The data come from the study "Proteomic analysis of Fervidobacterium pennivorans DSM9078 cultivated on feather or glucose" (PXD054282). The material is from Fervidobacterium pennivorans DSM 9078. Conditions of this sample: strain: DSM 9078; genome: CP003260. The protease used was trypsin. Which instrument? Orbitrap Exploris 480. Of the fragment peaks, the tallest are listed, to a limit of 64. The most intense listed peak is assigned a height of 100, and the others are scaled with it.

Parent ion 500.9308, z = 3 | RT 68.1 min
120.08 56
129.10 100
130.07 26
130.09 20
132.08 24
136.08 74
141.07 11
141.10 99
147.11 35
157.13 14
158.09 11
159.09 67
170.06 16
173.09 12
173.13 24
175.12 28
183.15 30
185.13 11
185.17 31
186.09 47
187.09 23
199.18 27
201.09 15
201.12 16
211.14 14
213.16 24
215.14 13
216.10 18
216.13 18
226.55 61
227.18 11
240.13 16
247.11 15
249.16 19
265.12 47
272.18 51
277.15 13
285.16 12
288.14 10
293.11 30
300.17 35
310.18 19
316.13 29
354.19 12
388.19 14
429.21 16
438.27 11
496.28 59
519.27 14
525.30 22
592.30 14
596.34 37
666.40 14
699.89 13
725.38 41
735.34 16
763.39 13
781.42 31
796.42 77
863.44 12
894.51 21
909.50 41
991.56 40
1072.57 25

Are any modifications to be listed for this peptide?
No reportable modification.

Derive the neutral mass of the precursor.
Computed: 1499.771 Da. Method: (m/z − 1.00728) × 3.

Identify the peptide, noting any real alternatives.
#1 LWEYLAEASKYK, 0.99

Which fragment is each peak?
y1-H2O at 129.10, y7 at 796.42, immonium Y at 136.08, immonium W at 159.09, a2 at 272.18, y8 at 909.50, y6 at 725.38, y5 at 596.34, b2 at 300.17, y1 at 147.11, y9 at 1072.57, y4 at 525.30, y1-NH3 at 130.09, y2 at 310.18, b3 at 429.21, y10-H2O++ at 592.30, y6-H2O++ at 354.19, y3 at 438.27
Apparently also in the isolation window: ANVLLPLDTYVKR, 3+, precursor 501.30. Ions: y1 at 175.12, b2 at 186.09, b3 at 285.16, y5 at 666.40, y6 at 781.42, y7 at 894.51, y8 at 991.56